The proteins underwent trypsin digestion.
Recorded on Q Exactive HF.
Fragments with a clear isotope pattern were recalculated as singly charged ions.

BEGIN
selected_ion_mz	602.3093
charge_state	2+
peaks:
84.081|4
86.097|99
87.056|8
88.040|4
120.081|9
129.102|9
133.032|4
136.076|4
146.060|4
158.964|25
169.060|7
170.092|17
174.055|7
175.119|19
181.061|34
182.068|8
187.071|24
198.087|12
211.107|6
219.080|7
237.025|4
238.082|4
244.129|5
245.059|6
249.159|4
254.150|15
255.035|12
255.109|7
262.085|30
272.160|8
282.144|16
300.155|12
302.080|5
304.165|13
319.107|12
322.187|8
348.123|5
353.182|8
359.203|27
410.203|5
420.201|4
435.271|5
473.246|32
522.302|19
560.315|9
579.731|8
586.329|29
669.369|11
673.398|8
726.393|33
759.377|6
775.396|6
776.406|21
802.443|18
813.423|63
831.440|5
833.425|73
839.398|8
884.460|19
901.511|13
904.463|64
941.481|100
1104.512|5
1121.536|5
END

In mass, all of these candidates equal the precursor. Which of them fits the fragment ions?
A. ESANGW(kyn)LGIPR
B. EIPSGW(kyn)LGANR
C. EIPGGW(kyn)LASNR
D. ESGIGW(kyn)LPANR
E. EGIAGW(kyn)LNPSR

E, sequence EGIAGW(kyn)LNPSR. Totals of matched b and y ions: 2 for A, 1 for B, 2 for C, 1 for D and 9 for E.

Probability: 90%
What each peak is: 86.097 is L/I immonium, 87.056 is N immonium, 169.060 is b2-H2O, 175.119 is y1, 187.071 is b2, 272.160 is a3, 282.144 is b3-H2O, 300.155 is b3, 304.165 is int(W(kyn)L), 353.182 is b4-H2O, 359.203 is y3, 410.203 is b5-H2O, 473.246 is y4, 586.329 is y5, 759.377 is y6-NH3, 776.406 is y6, 833.425 is y7, 904.463 is y8